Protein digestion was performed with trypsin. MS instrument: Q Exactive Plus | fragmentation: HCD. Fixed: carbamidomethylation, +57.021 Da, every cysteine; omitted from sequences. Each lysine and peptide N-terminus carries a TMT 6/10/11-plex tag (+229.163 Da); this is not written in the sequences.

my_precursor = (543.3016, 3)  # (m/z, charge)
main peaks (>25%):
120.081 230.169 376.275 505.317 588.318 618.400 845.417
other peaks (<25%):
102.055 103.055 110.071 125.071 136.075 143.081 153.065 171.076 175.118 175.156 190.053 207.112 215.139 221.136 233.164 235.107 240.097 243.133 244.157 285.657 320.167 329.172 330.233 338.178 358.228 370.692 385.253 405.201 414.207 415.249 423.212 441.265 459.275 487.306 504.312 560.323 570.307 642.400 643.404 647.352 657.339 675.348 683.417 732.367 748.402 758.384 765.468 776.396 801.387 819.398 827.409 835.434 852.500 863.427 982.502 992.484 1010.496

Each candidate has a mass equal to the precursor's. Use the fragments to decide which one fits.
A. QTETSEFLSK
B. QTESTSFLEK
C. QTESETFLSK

Option B. b and y ion matches: 6 for A, 12 for B and 5 for C.

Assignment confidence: 99%
Fragment assignments: {"376.275": "y1", "505.317": "y2", "618.400": "y3", "765.468": "y4", "852.500": "y5", "358.228": "b1", "459.275": "b2", "588.318": "b3", "675.348": "b4", "776.396": "b5", "863.427": "b6", "1010.496": "b7", "487.306": "y2-H2O", "244.157": "y2-H2O^2", "441.265": "b2-H2O", "570.307": "b3-H2O", "657.339": "b4-H2O", "758.384": "b5-H2O", "845.417": "b6-H2O", "992.484": "b7-H2O", "330.233": "a1", "560.323": "a3", "647.352": "a4", "748.402": "a5", "835.434": "a6", "982.502": "a7", "207.112": "SF-CO internal", "215.139": "LE-CO internal", "235.107": "SF internal", "243.133": "LE internal", "102.055": "imm(E)", "120.081": "imm(F)", "230.169": "intact tag"}